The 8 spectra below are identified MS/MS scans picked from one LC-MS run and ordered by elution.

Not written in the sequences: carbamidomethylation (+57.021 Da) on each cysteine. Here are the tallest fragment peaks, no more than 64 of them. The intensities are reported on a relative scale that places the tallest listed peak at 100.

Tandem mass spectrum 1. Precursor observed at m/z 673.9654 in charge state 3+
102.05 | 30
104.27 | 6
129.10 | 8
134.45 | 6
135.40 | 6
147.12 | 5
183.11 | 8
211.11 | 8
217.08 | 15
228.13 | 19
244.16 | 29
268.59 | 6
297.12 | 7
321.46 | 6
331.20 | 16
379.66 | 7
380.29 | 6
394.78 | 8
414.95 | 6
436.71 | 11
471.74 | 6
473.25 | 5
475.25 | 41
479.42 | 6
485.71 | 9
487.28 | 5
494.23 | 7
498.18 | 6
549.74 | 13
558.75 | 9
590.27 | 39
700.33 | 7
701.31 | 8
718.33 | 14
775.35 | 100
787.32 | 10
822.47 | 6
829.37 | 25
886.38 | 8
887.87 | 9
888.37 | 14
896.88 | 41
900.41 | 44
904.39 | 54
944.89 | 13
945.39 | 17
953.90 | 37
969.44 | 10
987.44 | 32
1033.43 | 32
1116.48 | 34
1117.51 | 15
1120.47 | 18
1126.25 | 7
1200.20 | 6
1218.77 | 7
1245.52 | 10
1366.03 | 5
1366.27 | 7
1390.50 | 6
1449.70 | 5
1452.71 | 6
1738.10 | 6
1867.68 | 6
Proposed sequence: LNSGRGDEASEEGQN[+0.9840]GSSPK, 0.99
Mods: deamidation on N15 | Precursor mass error: -1.7 ppm | Protein's organism: Homo sapiens
Assignments: E immonium = 102.05; y1-H2O = 129.10; b2-NH3 = 211.11; internal SE = 217.08; b2 = 228.13; y2 = 244.16; y3 = 331.20; y5 = 475.25; b10-NH3(2+) = 485.71; b10(2+) = 494.23; b11-H2O(2+) = 549.74; b11(2+) = 558.75; y6 = 590.27; b7 = 700.33; y7-NH3 = 701.31; y7 = 718.33; y8 = 775.35; b8 = 829.37; y9-H2O = 886.38; y18-H2O(2+) = 887.87; y18-NH3(2+) = 888.37; y18(2+) = 896.88; b9 = 900.41; y9 = 904.39; y19-H2O(2+) = 944.89; y19-NH3(2+) = 945.39; y19(2+) = 953.90; b10-H2O = 969.44; b10 = 987.44; y10 = 1033.43; b11 = 1116.48; y11 = 1120.47; b12 = 1245.52

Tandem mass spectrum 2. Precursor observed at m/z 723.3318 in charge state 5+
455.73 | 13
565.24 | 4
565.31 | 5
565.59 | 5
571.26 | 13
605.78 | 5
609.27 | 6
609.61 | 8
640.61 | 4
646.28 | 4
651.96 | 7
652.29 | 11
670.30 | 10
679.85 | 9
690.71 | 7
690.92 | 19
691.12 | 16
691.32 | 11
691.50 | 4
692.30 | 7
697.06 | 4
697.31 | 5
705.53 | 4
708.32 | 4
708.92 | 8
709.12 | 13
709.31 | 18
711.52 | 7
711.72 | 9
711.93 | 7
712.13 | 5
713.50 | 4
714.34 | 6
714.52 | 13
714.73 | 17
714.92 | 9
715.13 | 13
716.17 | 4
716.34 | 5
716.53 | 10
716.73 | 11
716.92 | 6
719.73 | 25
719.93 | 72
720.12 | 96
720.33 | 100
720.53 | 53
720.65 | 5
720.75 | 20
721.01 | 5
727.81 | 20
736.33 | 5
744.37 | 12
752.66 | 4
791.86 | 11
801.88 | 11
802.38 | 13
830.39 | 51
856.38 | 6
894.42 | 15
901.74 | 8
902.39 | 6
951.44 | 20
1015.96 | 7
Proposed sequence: QRQPREDGNEEDKENQGDETQGQQPPQRRY, 0.90
Mods: none | Precursor mass error: -3.0 ppm | Protein's organism: Homo sapiens
Assignments: b7(2+) = 455.73; b14(3+) = 571.26; b10(2+) = 605.78; b15(3+) = 609.27; b15(3+) 13C = 609.61; b16(3+) = 651.96; b16(3+) 13C = 652.29; b11(2+) = 670.30; y11(2+) = 679.85; b18(3+) = 709.31; parent-H2O(5+) = 719.73; parent-NH3(5+) = 719.93; parent-NH3(5+) 13C = 720.12; parent-NH3(5+) 13C2 = 720.33; parent-NH3(5+) 13C3 = 720.53; b12(2+) = 727.81; y12(2+) = 744.37; b13(2+) = 791.86; y13(2+) = 801.88; y13(2+) 13C = 802.38; y14(2+) = 830.39; b14(2+) = 856.38; y15(2+) = 894.42; y23(3+) = 901.74; y16(2+) = 951.44; y17(2+) = 1015.96

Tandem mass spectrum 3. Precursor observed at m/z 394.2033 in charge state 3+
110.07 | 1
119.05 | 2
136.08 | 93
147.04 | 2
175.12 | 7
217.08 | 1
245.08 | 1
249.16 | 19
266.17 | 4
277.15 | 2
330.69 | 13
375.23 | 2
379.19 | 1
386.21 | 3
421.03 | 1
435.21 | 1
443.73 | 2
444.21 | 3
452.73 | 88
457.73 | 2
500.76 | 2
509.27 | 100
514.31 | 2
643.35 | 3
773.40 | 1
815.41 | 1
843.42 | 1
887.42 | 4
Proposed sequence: YLDEERTVR, 0.99
Mods: none | Precursor mass error: -0.3 ppm | Protein's organism: Homo sapiens
Assignments: Y immonium = 136.08; y1 = 175.12; internal DE-CO = 217.08; internal DE = 245.08; a2 = 249.16; y4(2+) = 266.17; b2 = 277.15; y5(2+) = 330.69; y3 = 375.23; y6-H2O(2+) = 386.21; y7-NH3(2+) = 444.21; y7(2+) = 452.73; y8-NH3(2+) = 500.76; y8(2+) = 509.27; y4-NH3 = 514.31; y5-NH3 = 643.35; y7-NH3 = 887.42

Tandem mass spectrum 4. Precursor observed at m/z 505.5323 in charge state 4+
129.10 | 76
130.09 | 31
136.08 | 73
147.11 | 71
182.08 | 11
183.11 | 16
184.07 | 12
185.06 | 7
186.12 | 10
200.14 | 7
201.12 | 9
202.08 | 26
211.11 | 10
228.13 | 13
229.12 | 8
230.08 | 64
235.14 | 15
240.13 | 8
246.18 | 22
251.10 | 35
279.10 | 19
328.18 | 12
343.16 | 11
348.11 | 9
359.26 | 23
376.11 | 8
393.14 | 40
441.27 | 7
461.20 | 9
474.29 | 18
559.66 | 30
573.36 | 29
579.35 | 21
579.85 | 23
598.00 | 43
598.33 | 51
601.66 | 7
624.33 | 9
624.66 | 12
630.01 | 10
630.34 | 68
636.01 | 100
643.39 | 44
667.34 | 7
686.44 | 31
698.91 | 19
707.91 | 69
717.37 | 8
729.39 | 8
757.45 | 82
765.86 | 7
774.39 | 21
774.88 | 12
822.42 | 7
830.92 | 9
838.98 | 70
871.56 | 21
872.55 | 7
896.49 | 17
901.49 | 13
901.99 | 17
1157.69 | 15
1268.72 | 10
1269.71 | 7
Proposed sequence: INDYVEKGTQGKIVDLVK, 0.99
Mods: none | Precursor mass error: -2.3 ppm | Protein's organism: Homo sapiens
Assignments: y1-H2O = 129.10; y1-NH3 = 130.09; Y immonium = 136.08; y1 = 147.11; internal KG = 186.12; a2 = 200.14; internal VE-CO = 201.12; internal ND-CO = 202.08; b2-NH3 = 211.11; b2 = 228.13; internal VE = 229.12; internal ND = 230.08; y2 = 246.18; internal DY-CO = 251.10; internal DY = 279.10; internal IVD = 328.18; b3 = 343.16; y3 = 359.26; internal NDY = 393.14; internal IVDL = 441.27; y4 = 474.29; y15(3+) = 559.66; y5 = 573.36; y11(2+) = 579.35; y11(2+) 13C = 579.85; y16(3+) = 598.00; y16(3+) 13C = 598.33; y17(3+) = 636.01; y12(2+) = 643.39; b12(2+) = 667.34; y6 = 686.44; y13-H2O(2+) = 698.91; y13(2+) = 707.91; y14(2+) = 757.45; b15-NH3(2+) = 822.42; b15(2+) = 830.92; y15(2+) = 838.98; y8 = 871.56; y16(2+) = 896.49; y11 = 1157.69

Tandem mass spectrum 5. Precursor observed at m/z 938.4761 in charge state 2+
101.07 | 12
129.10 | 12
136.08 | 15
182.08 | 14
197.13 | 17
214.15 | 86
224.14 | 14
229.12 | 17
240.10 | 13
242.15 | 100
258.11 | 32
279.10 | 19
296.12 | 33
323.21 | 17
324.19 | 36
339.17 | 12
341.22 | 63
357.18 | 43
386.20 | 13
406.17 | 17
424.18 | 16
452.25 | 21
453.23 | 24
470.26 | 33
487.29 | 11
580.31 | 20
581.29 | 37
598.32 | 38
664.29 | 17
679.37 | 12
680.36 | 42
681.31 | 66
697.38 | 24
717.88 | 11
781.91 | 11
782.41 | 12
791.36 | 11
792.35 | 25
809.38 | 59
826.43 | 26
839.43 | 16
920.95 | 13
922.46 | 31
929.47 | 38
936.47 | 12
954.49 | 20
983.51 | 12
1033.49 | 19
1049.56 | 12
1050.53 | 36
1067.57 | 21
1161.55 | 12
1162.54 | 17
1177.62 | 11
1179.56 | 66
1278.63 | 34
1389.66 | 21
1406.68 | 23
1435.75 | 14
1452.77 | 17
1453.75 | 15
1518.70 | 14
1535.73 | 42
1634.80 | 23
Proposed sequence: QLVEQVEQIQKEQNY, 0.99
Mods: none | Precursor mass error: +0.1 ppm | Protein's organism: Homo sapiens
Assignments: a1 = 101.07; Y immonium = 136.08; y1 = 182.08; a2 = 214.15; b2-H2O = 224.14; internal VE = 229.12; internal EQ-H2O = 240.10; b2 = 242.15; internal EQ = 258.11; y2-NH3 = 279.10; y2 = 296.12; b3-H2O = 323.21; b3-NH3 = 324.19; internal VEQ-H2O = 339.17; b3 = 341.22; internal VEQ = 357.18; internal QKE = 386.20; y3-H2O = 406.17; y3 = 424.18; b4-H2O = 452.25; b4-NH3 = 453.23; b4 = 470.26; b5-H2O = 580.31; b5-NH3 = 581.29; b5 = 598.32; y5-NH3 = 664.29; b6-H2O = 679.37; b6-NH3 = 680.36; y5 = 681.31; b6 = 697.38; b12-H2O(2+) = 717.88; b13-H2O(2+) = 781.91; b13-H2O(2+) 13C = 782.41; y6-H2O = 791.36; y6-NH3 = 792.35; y6 = 809.38; b7 = 826.43; b14-NH3(2+) = 839.43; y7 = 922.46; parent-H2O(2+) = 929.47; b8-H2O = 936.47; b8 = 954.49; y8-NH3 = 1033.49; b9-H2O = 1049.56; b9 = 1067.57; y9-H2O = 1161.55; y9-NH3 = 1162.54; b10-H2O = 1177.62; y9 = 1179.56; y10 = 1278.63; y11-NH3 = 1389.66; y11 = 1406.68; b12-NH3 = 1435.75; b12 = 1452.77; y12-NH3 = 1518.70; y12 = 1535.73; y13 = 1634.80

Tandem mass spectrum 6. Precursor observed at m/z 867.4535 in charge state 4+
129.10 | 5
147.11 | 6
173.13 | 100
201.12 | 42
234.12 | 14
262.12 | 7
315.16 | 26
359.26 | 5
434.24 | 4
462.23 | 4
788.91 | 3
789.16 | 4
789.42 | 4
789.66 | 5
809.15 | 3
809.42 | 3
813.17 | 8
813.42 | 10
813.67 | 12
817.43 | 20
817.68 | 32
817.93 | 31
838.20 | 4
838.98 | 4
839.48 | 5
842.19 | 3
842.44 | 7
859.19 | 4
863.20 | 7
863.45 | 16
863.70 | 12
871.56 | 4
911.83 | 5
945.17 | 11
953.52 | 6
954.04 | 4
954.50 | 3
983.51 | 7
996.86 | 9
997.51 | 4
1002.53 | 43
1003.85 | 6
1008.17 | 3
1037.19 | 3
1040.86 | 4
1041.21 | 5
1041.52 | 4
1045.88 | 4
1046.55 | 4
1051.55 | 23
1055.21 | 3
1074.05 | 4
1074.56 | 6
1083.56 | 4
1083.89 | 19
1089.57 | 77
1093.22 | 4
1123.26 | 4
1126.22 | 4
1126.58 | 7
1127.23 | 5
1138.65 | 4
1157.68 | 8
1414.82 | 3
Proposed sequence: TVNFGDTEEAKKQINDYVEKGTQGKIVDLVK, 0.90
Mods: none | Precursor mass error: -4.1 ppm | Protein's organism: Homo sapiens
Assignments: y1-H2O = 129.10; y1 = 147.11; a2 = 173.13; b2 = 201.12; internal NF-CO = 234.12; internal NF = 262.12; b3 = 315.16; y3 = 359.26; a4 = 434.24; b4 = 462.23; y28(4+) = 788.91; y28(4+) 13C = 789.16; y28(4+) 13C2 = 789.42; y28(4+) 13C3 = 789.66; y29(4+) = 817.43; y29(4+) 13C = 817.68; y29(4+) 13C2 = 817.93; y15(2+) = 838.98; y15(2+) 13C = 839.48; y30(4+) = 842.19; y30(4+) 13C = 842.44; parent-NH3(4+) = 863.20; parent-NH3(4+) 13C = 863.45; parent-NH3(4+) 13C2 = 863.70; y8 = 871.56; y25(3+) = 945.17; y17(2+) = 953.52; y26(3+) = 983.51; y27(3+) = 1002.53; y28(3+) = 1051.55; y29(3+) = 1089.57; y11 = 1157.68; y13 = 1414.82

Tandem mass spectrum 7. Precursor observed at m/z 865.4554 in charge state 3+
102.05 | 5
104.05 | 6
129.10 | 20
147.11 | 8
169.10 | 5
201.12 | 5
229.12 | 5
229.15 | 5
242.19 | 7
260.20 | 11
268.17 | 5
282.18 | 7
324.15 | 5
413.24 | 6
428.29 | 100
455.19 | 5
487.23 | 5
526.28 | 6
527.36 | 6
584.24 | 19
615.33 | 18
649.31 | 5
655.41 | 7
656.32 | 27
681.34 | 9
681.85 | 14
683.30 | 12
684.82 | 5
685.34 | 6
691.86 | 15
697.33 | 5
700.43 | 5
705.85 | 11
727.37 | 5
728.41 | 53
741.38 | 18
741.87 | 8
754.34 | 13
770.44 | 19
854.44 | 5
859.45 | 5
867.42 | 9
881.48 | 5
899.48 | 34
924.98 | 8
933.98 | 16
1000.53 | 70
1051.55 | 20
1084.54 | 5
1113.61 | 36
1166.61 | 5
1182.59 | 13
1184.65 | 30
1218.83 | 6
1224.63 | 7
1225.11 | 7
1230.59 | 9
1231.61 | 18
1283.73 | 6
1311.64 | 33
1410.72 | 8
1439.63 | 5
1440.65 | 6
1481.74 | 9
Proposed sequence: IKNVCLPPEMEVALTEDQVPALK, 0.99
Mods: only the fixed ones | Precursor mass error: -2.0 ppm | Protein's organism: Homo sapiens
Assignments: E immonium = 102.05; M immonium = 104.05; y1-H2O = 129.10; y1 = 147.11; internal PA = 169.10; internal EV-CO = 201.12; internal EV = 229.12; b2 = 242.19; y2 = 260.20; internal VPA = 268.17; internal PAL = 282.18; internal PPE = 324.15; b7(2+) = 413.24; y4 = 428.29; b9(2+) = 526.28; y5 = 527.36; internal PPEME = 584.24; b5 = 615.33; y6 = 655.41; b11(2+) = 656.32; internal PPEMEV = 683.30; b12(2+) = 705.85; b6 = 728.41; b13(2+) = 741.38; y7 = 770.44; parent-H2O(3+) = 859.45; y8-H2O = 881.48; y8 = 899.48; y17-H2O(2+) = 924.98; y17(2+) = 933.98; y9 = 1000.53; b9 = 1051.55; y10 = 1113.61; b10 = 1182.59; y11 = 1184.65; b22(2+) = 1224.63; y12 = 1283.73; b11 = 1311.64; b12 = 1410.72; b13 = 1481.74

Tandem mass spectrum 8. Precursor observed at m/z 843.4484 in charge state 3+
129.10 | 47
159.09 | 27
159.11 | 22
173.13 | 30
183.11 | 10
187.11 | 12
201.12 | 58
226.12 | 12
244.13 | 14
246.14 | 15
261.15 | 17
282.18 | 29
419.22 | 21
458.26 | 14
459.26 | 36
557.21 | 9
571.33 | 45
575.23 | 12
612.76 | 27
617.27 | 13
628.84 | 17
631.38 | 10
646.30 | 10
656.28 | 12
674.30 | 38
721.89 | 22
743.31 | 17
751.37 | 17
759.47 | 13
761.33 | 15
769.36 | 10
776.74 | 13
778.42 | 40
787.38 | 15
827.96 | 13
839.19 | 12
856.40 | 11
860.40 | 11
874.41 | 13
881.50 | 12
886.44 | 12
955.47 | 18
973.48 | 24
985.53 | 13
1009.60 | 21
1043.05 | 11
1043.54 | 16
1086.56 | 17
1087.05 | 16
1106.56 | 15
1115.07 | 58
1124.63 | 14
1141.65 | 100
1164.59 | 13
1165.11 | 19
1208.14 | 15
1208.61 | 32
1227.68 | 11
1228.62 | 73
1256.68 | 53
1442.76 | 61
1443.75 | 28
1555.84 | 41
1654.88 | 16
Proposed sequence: ISVGSDSDLVIWDPDAVKIVSAKN, 0.99
Mods: none | Precursor mass error: +2.5 ppm | Protein's organism: Homo sapiens
Assignments: W immonium = 159.09; internal SV-CO = 159.11; a2 = 173.13; b2-H2O = 183.11; internal SV = 187.11; b2 = 201.12; y2-NH3 = 244.13; y2 = 261.15; b3-H2O = 282.18; y4 = 419.22; y11(2+) = 571.33; y12(2+) = 628.84; y6 = 631.38; b7 = 646.30; y13(2+) = 721.89; b8-H2O = 743.31; y7 = 759.47; b8 = 761.33; y22(3+) = 776.74; y14(2+) = 778.42; y15(2+) = 827.96; b9-H2O = 856.40; b9 = 874.41; b10-H2O = 955.47; b10 = 973.48; y18(2+) = 985.53; y19(2+) = 1043.05; y19(2+) 13C = 1043.54; b11 = 1086.56; y21-NH3(2+) = 1106.56; y21(2+) = 1115.07; y11-NH3 = 1124.63; y11 = 1141.65; y22(2+) = 1164.59; y12 = 1256.68; y13 = 1442.76; y14 = 1555.84

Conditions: The sample was taken from Homo sapiens. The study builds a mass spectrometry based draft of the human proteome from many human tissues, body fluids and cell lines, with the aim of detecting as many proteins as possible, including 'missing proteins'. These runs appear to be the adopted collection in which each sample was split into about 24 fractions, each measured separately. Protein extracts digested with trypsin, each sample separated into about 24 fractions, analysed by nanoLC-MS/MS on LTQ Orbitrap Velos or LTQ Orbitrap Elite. Peptides were fragmented with HCD.